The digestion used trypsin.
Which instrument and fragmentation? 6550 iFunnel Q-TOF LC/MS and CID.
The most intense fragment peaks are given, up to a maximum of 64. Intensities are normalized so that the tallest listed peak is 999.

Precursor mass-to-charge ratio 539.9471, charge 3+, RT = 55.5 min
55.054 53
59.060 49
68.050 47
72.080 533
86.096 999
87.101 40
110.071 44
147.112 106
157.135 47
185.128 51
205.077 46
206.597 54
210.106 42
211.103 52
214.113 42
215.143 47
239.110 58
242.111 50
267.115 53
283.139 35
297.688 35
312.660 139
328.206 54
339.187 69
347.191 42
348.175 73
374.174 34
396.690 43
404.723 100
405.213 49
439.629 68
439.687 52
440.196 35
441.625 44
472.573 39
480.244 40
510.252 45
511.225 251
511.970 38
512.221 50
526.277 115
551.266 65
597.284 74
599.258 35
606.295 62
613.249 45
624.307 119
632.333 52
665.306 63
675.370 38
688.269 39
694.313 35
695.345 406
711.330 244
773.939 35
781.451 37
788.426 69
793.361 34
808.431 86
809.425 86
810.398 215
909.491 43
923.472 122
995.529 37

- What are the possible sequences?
  HTSNALALVNSYAEK
Probability: 99%

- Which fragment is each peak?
  m/z 86.10: immonium L/I
m/z 72.08: immonium V
m/z 695.35: b7
m/z 511.23: b5
m/z 711.33: y6
m/z 810.40: y7
m/z 312.66: b6(2+)
m/z 923.47: y8
m/z 624.31: b6
m/z 147.11: y1
m/z 404.72: b8(2+)
m/z 808.43: b8
m/z 597.28: y5
m/z 348.18: b7(2+)
m/z 606.30: b6-H2O
m/z 239.11: b2
m/z 185.13: AL internal
m/z 157.14: AL-CO internal
m/z 510.25: y4
m/z 110.07: immonium H
m/z 396.69: y7-H2O(2+)
m/z 347.19: y3
m/z 87.10: immonium L/I+i
m/z 694.31: y6-NH3
m/z 440.20: b4
m/z 793.36: y7-NH3